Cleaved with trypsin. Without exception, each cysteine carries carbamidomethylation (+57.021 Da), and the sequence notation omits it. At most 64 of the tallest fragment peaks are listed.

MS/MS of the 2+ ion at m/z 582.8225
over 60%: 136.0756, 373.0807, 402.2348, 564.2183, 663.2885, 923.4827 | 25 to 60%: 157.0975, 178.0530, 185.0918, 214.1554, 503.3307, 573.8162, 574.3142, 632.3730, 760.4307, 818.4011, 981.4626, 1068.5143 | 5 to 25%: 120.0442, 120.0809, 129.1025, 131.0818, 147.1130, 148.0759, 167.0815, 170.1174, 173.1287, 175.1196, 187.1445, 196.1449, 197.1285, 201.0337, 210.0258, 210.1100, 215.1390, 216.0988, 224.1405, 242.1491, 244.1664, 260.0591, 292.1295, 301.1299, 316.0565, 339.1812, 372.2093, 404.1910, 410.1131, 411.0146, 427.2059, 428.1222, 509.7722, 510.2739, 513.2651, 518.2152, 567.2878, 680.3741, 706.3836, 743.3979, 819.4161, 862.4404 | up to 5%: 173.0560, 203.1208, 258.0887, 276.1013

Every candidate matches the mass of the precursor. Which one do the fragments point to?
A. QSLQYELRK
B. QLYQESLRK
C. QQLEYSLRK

B, sequence QLYQESLRK. Ion types: b and y; matched: 4 for A, 8 for B and 4 for C.

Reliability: 99%
Peaks accounted for: 129.1025 = y1-18 | 136.0756 = immonium Y | 147.1130 = y1 | 214.1554 = a2 | 224.1405 = b2-18 | 242.1491 = b2 | 372.2093 = y6-17^2 | 503.3307 = y4 | 509.7722 = b8^2 | 510.2739 = y8-17^2 | 573.8162 = precursor-18^2 | 574.3142 = precursor-17^2 | 632.3730 = y5 | 743.3979 = y6-17 | 760.4307 = y6 | 862.4404 = b7 | 923.4827 = y7